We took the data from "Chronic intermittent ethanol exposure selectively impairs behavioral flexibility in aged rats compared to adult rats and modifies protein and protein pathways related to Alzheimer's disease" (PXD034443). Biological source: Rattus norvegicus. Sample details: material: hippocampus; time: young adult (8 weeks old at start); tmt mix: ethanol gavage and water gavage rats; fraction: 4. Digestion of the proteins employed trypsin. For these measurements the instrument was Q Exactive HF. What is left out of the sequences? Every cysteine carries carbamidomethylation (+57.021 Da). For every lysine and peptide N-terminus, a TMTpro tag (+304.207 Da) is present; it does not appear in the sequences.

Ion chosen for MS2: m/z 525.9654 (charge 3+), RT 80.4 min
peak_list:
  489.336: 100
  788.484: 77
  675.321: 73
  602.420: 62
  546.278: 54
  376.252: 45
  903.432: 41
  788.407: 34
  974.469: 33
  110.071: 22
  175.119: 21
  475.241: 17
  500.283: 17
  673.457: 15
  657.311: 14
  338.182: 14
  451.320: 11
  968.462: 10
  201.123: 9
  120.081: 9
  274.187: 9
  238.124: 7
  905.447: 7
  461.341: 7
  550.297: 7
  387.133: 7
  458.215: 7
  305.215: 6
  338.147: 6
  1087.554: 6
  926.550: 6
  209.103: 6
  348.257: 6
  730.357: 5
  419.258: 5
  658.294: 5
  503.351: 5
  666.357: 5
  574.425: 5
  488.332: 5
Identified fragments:
  175.119 y1 +R
  338.182 y2 +Y
  475.241 y3 +H
  238.124 y3++
  546.278 y4 +A
  675.321 y5 +E
  788.407 y6 +I
  903.432 y7 +D
  974.469 y8 +A
  1087.554 y9 +L
  376.252 b1 +A
  489.336 b2 +L
  602.420 b3 +L
  673.457 b4 +A
  788.484 b5 +D
  458.215 y3-NH3
  657.311 y5-H2O
  658.294 y5-NH3
  348.257 a1
  461.341 a2
  574.425 a3
  209.103 int. AH
  338.147 int. EAH
  110.071 imm H
  305.215 intact tag
Best match: ALLADIEAHYR
P(correct): 99%
Molecular formula: C65[13C]7H115N17[15N]2O20
Theoretical neutral mass: 1574.8741 Da
Error: +0.2 ppm
Bond coverage: 10 of 10
Stretches of unproven order: none